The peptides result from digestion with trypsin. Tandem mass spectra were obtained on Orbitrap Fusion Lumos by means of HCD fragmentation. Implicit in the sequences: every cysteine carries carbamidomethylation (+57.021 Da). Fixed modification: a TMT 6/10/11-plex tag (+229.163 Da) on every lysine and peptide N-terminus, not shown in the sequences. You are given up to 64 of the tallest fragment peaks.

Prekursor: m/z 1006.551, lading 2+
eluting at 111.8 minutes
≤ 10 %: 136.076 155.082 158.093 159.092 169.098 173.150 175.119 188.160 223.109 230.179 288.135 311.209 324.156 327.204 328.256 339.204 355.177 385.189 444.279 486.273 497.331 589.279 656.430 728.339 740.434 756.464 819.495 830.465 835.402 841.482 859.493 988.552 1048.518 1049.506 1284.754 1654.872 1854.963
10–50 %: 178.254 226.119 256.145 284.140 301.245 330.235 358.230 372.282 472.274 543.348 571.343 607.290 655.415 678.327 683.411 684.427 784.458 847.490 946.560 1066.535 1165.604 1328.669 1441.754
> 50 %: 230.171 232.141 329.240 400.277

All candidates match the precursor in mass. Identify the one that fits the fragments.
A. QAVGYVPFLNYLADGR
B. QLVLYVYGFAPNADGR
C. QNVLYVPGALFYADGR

Best fit: C

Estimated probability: 0.99
Explained peaks: imm Y (136.08); internal-PG (155.08); y1-17 (158.09); y1 (175.12); internal-PGA (226.12); whole tag (230.17); y2 (232.14); internal-NVL (327.20); a1 (330.24); internal-PGAL (339.20); b1 (358.23); a2 (444.28); b2 (472.27); internal-PGALF (486.27); a3 (543.35); b3 (571.34); a4 (656.43); b4 (684.43); y6 (728.34); a5 (819.50); b5-17 (830.47); b5 (847.49); b6 (946.56); y10-18 (1048.52); y10-17 (1049.51); y10 (1066.54); y11 (1165.60); b10 (1284.75); y12 (1328.67); y13 (1441.75); y15 (1654.87)